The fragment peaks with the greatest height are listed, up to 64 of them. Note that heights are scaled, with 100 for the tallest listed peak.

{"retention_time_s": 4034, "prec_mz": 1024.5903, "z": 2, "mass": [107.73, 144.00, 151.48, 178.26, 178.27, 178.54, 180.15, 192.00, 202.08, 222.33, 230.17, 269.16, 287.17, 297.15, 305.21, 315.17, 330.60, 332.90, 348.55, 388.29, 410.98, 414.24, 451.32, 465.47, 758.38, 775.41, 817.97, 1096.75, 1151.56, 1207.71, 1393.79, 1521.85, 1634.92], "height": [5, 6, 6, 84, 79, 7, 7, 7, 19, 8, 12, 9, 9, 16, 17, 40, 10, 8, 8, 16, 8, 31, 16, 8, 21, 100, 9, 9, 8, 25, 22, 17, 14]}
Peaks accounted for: 775.41: y7 | 1207.71: y8 +K[TMTpro] | 1393.79: y9 +W | 1521.85: y10 +Q | 1634.92: y11 +L | 817.97: y11^2+ | 202.08: b2 +NS | 315.17: b3 +L | 414.24: b4 +V | 758.38: y7-NH3 | 297.15: b3-H2O | 287.17: a3 | 305.21: cleaved tag
Possible sequences:
- NSLVLQWK[TMTpro]PPVYSGR	99%
Share of listed intensity explained: 51%; Bond coverage: 7 of 14; Source protein: Myomesin-1 (Myom1, Q62234); Protein's organism: Mus musculus; Measured neutral mass: 2047.166 Da; Residues whose order the peaks leave open: N1-S2, P9-R15

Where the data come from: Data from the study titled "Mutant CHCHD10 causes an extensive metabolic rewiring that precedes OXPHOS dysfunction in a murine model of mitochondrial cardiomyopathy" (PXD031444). The sample analysed here came from Mus musculus. Sample conditions: material: heart. Proteins were proteolysed with trypsin. The fragmentation method was HCD, and the measurements were made on Orbitrap Fusion Lumos.